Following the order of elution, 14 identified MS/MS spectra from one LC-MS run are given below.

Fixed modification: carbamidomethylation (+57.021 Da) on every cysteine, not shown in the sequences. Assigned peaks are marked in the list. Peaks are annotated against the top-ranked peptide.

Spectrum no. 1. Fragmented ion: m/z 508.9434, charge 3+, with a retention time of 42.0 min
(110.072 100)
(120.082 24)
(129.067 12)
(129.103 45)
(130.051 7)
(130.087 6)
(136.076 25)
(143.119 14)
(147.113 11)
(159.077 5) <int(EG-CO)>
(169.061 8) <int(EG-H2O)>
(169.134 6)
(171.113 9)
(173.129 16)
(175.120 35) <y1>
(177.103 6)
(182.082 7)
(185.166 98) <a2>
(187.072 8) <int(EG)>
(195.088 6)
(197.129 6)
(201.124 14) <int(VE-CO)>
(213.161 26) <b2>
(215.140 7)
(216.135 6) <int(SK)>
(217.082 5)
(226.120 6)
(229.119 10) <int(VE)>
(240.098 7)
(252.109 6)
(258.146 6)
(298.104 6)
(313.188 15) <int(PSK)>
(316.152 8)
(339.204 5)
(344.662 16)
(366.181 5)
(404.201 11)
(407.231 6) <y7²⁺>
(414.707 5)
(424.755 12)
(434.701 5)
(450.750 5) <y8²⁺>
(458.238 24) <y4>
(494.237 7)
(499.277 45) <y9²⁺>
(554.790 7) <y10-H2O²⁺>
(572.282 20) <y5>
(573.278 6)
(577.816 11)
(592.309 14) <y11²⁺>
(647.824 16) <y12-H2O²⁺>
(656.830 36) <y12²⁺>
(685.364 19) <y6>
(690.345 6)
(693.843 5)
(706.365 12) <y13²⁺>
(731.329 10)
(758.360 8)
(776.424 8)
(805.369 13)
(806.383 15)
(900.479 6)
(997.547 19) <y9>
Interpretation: IVEGEPSKINPADR
Est. probability: 99%
Not ruled out: none

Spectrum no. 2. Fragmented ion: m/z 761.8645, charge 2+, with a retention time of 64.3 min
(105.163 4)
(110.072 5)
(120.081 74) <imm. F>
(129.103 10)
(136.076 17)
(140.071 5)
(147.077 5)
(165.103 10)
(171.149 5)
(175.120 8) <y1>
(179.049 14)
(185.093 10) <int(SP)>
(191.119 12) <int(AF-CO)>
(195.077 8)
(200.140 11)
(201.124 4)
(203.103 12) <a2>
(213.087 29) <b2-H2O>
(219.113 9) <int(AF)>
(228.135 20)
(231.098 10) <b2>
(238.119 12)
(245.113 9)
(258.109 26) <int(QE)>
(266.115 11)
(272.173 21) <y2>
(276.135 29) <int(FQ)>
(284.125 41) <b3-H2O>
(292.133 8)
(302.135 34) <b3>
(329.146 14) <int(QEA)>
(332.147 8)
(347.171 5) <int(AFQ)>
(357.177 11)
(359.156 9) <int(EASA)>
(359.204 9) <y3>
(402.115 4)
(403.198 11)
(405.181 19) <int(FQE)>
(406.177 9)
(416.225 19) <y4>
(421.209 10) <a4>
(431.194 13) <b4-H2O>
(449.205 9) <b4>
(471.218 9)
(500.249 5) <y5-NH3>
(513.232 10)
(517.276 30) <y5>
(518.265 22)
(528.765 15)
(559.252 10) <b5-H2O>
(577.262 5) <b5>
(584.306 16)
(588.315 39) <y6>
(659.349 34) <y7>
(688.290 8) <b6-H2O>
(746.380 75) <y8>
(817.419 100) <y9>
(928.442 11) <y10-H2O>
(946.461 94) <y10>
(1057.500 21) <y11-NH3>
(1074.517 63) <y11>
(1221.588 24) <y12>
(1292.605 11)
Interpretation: ETAFQEASAATGSPR
Est. probability: 99%
Not ruled out: none

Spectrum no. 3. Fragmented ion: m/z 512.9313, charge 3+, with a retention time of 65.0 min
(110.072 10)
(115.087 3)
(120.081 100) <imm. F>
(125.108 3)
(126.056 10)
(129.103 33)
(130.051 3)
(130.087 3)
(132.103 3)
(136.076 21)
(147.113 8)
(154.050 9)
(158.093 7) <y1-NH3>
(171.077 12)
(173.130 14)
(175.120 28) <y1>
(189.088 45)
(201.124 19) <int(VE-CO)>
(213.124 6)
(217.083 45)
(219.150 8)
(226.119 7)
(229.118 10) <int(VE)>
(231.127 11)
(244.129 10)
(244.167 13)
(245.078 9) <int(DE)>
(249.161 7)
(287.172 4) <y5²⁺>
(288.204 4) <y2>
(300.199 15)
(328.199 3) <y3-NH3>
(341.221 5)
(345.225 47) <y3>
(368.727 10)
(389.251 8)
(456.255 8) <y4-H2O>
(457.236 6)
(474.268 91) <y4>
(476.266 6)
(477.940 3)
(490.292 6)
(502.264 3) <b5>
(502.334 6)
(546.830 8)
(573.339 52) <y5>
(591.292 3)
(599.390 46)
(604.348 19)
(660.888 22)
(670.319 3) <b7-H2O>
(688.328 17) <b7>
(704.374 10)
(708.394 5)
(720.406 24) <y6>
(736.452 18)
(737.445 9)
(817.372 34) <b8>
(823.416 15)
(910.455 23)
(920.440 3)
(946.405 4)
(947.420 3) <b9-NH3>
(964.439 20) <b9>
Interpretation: KQTGSADEFVEGLR
Est. probability: 99%
Not ruled out: none
Likely also present: SELDIDKHPLTIR/3 at m/z 512.96, with b2 (217.083), y3 (389.251), y4 (502.334), y5 (599.390), y6 (736.452)

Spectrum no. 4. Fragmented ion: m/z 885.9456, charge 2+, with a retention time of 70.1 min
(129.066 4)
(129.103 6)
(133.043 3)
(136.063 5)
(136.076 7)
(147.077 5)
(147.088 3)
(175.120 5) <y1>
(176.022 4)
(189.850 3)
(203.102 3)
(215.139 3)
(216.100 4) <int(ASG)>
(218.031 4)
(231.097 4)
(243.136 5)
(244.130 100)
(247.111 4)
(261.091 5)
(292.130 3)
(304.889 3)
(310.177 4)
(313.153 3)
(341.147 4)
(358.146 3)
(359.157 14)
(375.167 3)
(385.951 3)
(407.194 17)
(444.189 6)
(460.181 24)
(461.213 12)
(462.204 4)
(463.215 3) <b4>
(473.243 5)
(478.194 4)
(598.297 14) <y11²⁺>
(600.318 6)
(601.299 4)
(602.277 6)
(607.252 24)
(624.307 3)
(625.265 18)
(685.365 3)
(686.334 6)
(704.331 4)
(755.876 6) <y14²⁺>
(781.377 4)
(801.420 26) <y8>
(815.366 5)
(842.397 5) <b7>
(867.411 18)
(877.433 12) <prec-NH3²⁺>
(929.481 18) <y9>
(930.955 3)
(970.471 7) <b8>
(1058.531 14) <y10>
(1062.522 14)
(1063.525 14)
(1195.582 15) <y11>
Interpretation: IFDSLHEQPNSASGLR
Est. probability: 90%
Not ruled out: none

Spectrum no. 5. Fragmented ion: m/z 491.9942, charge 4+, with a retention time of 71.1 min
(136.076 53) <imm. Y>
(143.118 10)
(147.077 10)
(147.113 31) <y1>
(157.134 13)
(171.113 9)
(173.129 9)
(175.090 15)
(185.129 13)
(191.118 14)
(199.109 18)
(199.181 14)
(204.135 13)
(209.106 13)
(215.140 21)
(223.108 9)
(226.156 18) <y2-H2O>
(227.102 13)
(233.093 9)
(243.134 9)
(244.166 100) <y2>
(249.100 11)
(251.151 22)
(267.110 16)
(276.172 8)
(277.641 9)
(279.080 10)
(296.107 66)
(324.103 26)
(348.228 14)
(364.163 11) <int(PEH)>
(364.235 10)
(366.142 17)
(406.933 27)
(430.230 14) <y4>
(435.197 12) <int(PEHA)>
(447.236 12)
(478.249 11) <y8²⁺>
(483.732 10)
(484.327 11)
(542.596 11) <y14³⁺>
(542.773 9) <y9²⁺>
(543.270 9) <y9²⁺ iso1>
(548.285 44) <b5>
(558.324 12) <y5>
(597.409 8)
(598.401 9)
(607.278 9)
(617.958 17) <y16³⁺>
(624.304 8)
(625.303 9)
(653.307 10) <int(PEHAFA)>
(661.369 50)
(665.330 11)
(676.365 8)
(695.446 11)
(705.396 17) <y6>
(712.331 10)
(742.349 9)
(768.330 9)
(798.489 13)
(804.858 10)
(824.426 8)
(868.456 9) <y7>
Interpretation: LPEHAFADESYFKGEPK
Est. probability: 99%
Not ruled out: none

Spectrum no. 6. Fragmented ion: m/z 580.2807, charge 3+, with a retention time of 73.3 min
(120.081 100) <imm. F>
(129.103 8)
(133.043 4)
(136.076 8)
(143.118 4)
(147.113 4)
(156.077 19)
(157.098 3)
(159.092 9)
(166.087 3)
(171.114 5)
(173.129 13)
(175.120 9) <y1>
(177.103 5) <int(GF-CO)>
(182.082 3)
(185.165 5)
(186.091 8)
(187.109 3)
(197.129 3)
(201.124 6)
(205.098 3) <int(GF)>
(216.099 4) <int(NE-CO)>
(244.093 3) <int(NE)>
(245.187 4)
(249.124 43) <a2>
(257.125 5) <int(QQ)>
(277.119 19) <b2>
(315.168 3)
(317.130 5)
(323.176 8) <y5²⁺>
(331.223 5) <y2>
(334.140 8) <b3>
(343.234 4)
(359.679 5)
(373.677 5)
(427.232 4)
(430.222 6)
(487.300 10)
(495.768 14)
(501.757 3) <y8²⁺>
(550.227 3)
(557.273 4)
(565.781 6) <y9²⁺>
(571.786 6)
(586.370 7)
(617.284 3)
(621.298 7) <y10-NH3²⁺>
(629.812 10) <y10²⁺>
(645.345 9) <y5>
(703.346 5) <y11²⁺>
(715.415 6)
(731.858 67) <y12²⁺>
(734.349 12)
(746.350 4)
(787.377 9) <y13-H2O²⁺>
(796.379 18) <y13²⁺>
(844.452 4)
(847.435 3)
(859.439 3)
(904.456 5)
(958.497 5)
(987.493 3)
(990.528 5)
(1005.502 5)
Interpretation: FEGFQQELDANERR
Est. probability: 99%
Not ruled out: none

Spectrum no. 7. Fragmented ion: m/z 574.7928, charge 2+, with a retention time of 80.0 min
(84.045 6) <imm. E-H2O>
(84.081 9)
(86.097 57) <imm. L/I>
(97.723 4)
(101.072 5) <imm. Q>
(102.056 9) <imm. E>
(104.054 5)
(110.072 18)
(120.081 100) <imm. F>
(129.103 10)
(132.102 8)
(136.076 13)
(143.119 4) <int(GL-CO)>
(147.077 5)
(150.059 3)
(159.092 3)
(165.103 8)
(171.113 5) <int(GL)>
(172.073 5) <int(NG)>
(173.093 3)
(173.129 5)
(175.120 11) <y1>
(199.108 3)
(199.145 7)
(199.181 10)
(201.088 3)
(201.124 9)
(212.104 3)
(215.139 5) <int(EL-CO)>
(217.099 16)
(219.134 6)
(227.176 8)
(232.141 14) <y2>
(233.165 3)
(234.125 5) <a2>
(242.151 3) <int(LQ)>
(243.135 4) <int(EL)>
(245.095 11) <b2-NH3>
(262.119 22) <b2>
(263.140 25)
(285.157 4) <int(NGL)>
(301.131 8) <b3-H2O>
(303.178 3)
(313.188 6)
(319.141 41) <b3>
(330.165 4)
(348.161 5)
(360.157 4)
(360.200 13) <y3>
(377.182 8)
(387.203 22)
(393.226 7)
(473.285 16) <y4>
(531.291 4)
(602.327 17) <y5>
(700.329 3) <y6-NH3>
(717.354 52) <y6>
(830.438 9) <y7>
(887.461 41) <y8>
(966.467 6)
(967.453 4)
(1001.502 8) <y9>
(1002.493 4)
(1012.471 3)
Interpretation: FNGLDELQGR
Est. probability: 99%
Not ruled out: none

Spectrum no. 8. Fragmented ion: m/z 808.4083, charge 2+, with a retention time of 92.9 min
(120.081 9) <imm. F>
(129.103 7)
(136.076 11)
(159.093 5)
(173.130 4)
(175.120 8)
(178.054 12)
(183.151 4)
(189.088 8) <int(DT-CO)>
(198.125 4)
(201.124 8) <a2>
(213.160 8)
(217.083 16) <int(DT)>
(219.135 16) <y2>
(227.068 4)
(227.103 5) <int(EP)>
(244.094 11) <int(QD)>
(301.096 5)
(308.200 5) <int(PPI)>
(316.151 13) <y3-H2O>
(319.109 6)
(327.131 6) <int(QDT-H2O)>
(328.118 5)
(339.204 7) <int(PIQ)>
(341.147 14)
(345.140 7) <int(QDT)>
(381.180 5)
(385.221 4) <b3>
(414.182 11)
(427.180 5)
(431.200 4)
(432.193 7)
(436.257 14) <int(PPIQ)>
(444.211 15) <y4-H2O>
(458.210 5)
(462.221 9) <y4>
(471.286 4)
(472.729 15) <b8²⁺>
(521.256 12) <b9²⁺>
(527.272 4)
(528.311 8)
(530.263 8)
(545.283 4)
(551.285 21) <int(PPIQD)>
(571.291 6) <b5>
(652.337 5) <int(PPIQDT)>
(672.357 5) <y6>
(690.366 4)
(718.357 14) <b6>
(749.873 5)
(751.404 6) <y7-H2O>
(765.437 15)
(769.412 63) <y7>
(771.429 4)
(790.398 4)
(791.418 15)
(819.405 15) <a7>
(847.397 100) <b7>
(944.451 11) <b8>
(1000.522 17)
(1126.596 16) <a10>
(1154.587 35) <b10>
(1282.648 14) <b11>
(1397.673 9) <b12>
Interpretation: IDREGFEPPIQDTV
Est. probability: 99%
Not ruled out: none

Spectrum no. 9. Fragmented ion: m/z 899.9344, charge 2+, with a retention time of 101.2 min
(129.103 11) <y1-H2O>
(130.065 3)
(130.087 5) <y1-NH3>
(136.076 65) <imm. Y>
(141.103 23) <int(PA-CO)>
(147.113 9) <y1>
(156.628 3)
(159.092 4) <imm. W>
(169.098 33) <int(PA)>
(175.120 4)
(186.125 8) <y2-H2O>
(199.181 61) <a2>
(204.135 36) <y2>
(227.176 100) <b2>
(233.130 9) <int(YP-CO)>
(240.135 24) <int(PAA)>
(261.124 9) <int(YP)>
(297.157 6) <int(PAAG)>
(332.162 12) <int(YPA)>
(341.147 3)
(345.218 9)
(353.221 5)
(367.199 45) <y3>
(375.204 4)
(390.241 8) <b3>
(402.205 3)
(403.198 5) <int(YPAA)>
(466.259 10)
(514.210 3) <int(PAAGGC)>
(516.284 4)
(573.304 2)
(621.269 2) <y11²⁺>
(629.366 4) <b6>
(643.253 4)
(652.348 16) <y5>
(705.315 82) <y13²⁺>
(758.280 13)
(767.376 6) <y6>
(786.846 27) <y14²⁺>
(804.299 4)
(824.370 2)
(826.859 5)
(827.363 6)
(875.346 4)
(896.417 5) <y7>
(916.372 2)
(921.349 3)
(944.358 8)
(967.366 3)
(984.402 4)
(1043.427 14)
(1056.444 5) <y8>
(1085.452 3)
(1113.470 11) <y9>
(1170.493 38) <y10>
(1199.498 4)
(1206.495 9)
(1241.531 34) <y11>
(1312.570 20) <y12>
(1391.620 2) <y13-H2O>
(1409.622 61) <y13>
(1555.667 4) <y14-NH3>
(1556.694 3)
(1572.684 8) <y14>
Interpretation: ILYPAAGGCEDWVYGK
Est. probability: 99%
Not ruled out: none

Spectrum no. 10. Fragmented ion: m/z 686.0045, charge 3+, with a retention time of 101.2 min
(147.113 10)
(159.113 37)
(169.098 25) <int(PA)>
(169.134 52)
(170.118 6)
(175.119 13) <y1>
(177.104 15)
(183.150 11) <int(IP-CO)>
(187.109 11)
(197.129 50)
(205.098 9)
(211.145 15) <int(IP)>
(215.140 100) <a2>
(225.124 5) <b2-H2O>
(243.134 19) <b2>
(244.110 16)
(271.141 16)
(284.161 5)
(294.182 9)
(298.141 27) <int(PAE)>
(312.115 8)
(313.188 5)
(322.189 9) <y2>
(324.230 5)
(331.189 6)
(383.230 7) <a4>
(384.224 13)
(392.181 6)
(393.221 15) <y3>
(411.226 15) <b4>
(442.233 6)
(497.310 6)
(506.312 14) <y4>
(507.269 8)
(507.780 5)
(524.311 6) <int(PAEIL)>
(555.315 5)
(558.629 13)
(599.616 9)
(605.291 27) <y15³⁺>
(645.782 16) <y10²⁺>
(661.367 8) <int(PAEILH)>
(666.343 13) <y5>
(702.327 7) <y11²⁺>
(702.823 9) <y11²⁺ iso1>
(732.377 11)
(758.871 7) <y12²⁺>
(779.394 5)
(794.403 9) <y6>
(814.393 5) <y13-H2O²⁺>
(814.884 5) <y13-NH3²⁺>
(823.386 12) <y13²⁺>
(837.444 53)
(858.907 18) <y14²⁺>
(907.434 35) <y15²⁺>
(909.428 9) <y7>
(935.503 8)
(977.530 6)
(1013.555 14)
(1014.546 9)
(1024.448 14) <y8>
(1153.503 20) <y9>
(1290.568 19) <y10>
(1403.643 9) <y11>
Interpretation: EIPAEILHEDDQCLAFR
Est. probability: 99%
Not ruled out: none

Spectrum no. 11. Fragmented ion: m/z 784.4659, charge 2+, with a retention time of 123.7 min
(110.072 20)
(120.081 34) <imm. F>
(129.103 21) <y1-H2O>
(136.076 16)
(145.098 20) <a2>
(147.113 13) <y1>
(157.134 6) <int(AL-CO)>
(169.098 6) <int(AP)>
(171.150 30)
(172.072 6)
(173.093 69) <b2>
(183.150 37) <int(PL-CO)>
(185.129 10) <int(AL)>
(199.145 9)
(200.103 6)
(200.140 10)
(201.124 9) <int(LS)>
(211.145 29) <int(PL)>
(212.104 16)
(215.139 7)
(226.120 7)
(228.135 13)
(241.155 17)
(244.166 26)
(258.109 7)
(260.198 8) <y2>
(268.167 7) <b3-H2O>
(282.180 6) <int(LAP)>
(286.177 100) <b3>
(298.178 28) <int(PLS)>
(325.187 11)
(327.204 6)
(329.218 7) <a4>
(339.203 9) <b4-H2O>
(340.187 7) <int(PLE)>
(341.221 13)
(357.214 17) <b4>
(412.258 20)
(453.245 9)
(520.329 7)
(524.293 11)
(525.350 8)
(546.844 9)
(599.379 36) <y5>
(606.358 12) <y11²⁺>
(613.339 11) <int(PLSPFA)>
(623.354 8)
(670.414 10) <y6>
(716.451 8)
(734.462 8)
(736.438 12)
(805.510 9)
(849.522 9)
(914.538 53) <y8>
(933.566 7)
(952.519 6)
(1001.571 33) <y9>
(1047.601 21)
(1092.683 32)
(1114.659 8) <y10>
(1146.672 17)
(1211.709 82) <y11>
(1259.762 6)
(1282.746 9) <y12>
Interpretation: TALAPLSPFAPLEIK
Est. probability: 99%
Not ruled out: none
Likely also present: LLHGVTIAQGGVLPNIQAVLLPK/3 at m/z 784.49, with y2 (244.166), b5 (520.329), b7 (734.462), b11 (1047.601), y10 (1092.683), b12 (1146.672)

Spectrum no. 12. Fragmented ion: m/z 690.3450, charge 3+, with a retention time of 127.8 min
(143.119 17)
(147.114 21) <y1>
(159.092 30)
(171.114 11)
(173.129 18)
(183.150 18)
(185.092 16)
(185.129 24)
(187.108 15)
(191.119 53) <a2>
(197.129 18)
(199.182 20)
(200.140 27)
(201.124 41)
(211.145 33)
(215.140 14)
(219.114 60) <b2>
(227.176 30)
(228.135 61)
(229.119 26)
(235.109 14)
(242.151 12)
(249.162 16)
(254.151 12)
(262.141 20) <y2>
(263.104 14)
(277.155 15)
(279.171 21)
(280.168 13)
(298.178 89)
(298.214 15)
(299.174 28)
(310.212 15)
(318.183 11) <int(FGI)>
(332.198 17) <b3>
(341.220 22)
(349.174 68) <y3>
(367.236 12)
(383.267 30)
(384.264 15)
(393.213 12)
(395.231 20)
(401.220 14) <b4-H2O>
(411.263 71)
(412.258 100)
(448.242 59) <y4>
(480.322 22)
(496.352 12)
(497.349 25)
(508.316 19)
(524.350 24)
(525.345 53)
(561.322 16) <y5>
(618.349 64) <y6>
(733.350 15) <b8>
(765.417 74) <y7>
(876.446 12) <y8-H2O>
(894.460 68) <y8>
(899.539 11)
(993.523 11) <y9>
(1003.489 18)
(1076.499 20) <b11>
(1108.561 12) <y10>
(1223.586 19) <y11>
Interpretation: AFLSAADGIDDVEFGIVSDK
Est. probability: 99%
Not ruled out: none

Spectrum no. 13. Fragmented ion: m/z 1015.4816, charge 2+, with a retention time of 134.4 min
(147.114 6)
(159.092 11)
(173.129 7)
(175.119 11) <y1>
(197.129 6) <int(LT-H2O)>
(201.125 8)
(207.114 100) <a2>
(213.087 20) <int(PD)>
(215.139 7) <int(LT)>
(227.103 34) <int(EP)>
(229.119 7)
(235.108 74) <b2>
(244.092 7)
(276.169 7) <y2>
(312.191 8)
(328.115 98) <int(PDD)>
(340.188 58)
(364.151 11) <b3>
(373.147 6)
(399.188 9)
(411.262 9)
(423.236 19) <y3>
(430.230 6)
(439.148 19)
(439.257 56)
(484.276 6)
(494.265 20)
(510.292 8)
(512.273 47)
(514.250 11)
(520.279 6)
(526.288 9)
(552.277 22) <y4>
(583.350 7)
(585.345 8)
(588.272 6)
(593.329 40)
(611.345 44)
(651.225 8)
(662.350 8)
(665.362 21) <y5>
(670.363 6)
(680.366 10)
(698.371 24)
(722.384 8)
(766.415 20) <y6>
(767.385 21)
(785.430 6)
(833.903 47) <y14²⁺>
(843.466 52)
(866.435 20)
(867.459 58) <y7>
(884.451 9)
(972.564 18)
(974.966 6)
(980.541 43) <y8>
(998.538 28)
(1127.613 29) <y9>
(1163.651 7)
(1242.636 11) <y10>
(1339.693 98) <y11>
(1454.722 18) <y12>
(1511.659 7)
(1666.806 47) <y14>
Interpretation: SFEPDDPDFLTTLEFTR
Est. probability: 99%
Not ruled out: none

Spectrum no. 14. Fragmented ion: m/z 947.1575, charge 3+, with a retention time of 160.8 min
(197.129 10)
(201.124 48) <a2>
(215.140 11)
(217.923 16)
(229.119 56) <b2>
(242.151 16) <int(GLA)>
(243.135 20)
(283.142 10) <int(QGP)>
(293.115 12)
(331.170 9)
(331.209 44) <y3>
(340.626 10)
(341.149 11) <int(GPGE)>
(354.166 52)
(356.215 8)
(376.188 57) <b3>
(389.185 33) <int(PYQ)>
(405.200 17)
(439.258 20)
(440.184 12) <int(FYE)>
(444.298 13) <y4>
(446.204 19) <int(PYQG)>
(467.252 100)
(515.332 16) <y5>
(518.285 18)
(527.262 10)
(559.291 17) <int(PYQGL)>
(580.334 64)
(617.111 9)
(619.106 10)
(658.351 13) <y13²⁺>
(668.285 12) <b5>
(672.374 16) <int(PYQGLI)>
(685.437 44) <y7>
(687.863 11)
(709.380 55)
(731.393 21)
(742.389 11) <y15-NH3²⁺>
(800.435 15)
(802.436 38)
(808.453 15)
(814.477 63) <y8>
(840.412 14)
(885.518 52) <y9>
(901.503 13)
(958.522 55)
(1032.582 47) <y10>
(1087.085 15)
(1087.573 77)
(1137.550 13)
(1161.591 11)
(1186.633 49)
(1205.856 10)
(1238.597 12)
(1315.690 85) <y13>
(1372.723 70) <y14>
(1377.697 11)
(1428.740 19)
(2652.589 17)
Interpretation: DLFYEPYQGLIQGPGEFAEGLALGVR
Est. probability: 90%
Not ruled out: none

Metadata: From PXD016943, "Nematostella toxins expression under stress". Sample: Nematostella vectensis. Three female polyps per tube frozen in liquid nitrogen, lysed in 8 M urea/400 mM ammonium bicarbonate, centrifuged, BCA assay; 10 µg protein analysed by LC-MS/MS on Q Exactive Plus, label-free quantification, technical triplicates. Proteins were cut into peptides with trypsin. Fragmented using HCD.